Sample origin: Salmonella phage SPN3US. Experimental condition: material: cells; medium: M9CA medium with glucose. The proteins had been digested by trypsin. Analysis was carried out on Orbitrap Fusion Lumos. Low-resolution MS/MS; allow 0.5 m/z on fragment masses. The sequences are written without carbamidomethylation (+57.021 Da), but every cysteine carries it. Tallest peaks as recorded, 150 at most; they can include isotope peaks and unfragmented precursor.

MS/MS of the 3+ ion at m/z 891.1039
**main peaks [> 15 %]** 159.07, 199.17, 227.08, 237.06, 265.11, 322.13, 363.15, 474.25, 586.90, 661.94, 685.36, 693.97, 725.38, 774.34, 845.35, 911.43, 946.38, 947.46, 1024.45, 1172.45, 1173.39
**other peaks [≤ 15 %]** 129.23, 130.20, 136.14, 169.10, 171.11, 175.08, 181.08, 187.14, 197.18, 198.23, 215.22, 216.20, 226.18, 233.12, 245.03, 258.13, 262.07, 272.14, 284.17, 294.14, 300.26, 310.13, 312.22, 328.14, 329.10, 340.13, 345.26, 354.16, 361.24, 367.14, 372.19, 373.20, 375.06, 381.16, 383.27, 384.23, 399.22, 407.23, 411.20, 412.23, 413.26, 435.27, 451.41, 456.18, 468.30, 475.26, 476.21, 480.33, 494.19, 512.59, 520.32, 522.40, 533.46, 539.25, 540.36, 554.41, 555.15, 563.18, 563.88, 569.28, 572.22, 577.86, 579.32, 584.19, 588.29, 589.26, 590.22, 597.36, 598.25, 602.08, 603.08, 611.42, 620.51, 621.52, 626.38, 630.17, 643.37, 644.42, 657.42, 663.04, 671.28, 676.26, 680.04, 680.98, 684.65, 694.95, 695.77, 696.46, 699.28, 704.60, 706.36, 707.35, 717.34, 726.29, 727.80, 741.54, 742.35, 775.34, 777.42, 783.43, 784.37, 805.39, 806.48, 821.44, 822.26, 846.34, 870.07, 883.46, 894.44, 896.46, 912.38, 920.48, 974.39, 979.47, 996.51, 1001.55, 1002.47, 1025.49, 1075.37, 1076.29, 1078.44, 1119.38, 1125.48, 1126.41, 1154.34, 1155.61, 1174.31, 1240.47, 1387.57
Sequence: KPQNAWWLTNM[Oxidation]IPETAGQDIGER (prob. 99%)
Monoisotopic mass: 2670.2860 Da
Precursor mass error: +1.4 ppm
Share of listed intensity explained: 45%
Bonds covered: 19 of 22
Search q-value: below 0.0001
Precursor neutral mass: 2670.290 Da
Stretches of unproven order: K1-P2, N10-M11, G21-E22
Fragment ions:
imm W: 159.07
y1: 175.08
y3(2+): 181.08
b2: 226.18
b3: 354.16
y3: 361.24
b6(2+): 363.15
b4: 468.30
y4: 474.25
y4 iso1: 475.26
b5: 539.25
y11-H2O(2+): 577.86
y11(2+): 586.90
y5: 589.26
y5 iso1: 590.22
b11(2+): 693.97
y6-H2O: 699.28
b6-H2O: 707.35
y6: 717.34
b6: 725.38
b6 iso1: 726.29
y7: 774.34
y7 iso1: 775.34
y8: 845.35
y8 iso1: 846.34
b7-NH3: 894.44
b7: 911.43
b7 iso1: 912.38
y9: 946.38
y9 iso1: 947.46
b8: 1024.45
b8 iso1: 1025.49
y10: 1075.37
y10 iso1: 1076.29
b9: 1125.48
y11: 1172.45
y11 iso1: 1173.39